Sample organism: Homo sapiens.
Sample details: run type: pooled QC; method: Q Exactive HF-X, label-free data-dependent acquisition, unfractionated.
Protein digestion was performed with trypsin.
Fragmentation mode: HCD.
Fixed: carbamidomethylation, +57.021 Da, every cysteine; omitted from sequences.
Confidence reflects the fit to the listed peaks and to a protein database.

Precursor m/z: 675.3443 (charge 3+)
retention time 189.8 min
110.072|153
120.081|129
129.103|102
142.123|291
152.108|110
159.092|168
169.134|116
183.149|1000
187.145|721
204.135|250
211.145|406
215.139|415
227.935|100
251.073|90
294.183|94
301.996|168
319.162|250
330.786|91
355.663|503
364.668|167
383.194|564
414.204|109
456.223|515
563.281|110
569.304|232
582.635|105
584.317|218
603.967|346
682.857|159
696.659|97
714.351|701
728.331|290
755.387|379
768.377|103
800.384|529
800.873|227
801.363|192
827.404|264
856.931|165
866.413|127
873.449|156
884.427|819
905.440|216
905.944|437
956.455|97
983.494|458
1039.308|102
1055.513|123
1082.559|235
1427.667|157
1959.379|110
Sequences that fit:
  LTPIGDPTM(+15.99)VVEWLHDGK - 80%
  LTPIGDP(+15.99)TMVVEWLHDGK - 20%
The peaks do not settle the modification site.
Measured neutral mass: 2023.011 Da
Assigned peaks (top candidate):
110.072|153 "imm H"
120.081|129 "?"
129.103|102 "y1-H2O"
142.123|291 "?"
152.108|110 "?"
159.092|168 "imm W"
169.134|116 "?"
183.149|1000 "int. PI-CO"
187.145|721 "a2"
204.135|250 "y2"
211.145|406 "int. PI"
215.139|415 "b2"
227.935|100 "?"
251.073|90 "?"
294.183|94 "b3-H2O"
301.996|168 "?"
319.162|250 "y3"
330.786|91 "?"
355.663|503 "?"
364.668|167 "?"
383.194|564 "int. PIGD"
414.204|109 "?"
456.223|515 "y4"
563.281|110 "?"
569.304|232 "y5"
582.635|105 "?"
584.317|218 "?"
603.967|346 "y16 3+"
682.857|159 "?"
696.659|97 "?"
714.351|701 "y12 2+"
728.331|290 "?"
755.387|379 "y6"
768.377|103 "y14-CH4SO 2+"
800.384|529 "y14 2+"
800.873|227 "?"
801.363|192 "?"
827.404|264 "?"
856.931|165 "y15 2+"
866.413|127 "y7-H2O"
873.449|156 "y16-CH4SO 2+"
884.427|819 "y7"
905.440|216 "y16 2+"
905.944|437 "y16 2+ 13C"
956.455|97 "?"
983.494|458 "y8"
1039.308|102 "?"
1055.513|123 "?"
1082.559|235 "y9"
1427.667|157 "?"
1959.379|110 "?"